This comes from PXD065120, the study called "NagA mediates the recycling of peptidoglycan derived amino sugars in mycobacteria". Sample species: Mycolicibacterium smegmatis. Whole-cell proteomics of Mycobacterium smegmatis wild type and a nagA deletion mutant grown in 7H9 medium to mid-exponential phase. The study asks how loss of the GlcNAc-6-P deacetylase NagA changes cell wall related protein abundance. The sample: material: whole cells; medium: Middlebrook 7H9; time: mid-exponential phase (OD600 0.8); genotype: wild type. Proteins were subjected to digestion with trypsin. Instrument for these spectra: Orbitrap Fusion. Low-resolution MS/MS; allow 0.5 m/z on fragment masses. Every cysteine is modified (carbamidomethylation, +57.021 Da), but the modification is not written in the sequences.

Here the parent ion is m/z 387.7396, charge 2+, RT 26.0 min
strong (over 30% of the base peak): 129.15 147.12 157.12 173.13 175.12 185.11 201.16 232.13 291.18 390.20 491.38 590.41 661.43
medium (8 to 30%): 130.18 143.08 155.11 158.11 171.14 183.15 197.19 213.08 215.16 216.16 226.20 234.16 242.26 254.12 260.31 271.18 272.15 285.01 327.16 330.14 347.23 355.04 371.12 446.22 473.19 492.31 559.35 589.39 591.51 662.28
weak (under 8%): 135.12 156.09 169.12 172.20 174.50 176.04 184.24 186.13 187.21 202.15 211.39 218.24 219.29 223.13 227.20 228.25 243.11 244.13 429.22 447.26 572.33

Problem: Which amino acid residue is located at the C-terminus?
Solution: K, lysine.

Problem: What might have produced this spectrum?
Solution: IAVTVGSK, almost certain, 99%

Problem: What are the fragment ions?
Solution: y1-H2O = 129.15, y1 = 147.12, a2 = 157.12, b2 = 185.11, y2-H2O = 216.16, y2 = 234.16, y3 = 291.18, y4 = 390.20, y5 = 491.38, y5+i = 492.31, y6-H2O = 572.33, y6 = 590.41, y6+i = 591.51, y7 = 661.43, y7+i = 662.28

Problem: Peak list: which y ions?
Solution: y1, y2, y3, y4, y5, y6 and y7.

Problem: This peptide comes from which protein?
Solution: Uncharacterized protein (MSMEI_5618, I7GFQ3), residues 73 to 80 (not unique: other genes encoding it, 2).

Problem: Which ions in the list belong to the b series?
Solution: b2.

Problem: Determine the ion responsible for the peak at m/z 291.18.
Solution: m/z 291.18 is identified as y3, representing the last 3 residues (GSK), charge 1+.